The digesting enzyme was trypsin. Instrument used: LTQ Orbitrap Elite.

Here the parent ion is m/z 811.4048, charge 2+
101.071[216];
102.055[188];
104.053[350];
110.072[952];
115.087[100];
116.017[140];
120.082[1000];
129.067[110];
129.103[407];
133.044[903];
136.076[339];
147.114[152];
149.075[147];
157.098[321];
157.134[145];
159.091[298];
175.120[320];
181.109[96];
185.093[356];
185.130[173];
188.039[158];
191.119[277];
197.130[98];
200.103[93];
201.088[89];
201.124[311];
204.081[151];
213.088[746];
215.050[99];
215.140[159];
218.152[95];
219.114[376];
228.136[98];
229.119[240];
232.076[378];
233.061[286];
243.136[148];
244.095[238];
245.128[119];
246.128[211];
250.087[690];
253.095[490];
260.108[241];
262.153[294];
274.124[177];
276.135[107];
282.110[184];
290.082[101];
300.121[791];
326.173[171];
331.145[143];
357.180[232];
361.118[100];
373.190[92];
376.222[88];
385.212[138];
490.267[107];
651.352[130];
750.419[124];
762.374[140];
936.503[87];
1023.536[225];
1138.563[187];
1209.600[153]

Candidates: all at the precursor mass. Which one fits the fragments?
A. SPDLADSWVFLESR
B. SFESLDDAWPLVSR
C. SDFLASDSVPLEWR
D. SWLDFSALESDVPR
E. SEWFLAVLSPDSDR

Candidate A: SPDLADSWVFLESR. How many b and y ions match? 10 for A, 2 for B, 1 for C, 2 for D and 1 for E.

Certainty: 0.99
Interpreted peaks: 120.082 imm F | 300.121 b3 | 185.093 b2 | 157.098 a2 | 175.120 y1 | 159.091 imm W | 262.153 y2 | 1023.536 y8 | 102.055 imm E | 1138.563 y9 | 282.110 b3-H2O | 326.173 internal PDL | 1209.600 y10 | 651.352 y5 | 750.419 y6 | 245.128 y2-NH3 | 373.190 y3-H2O | 936.503 y7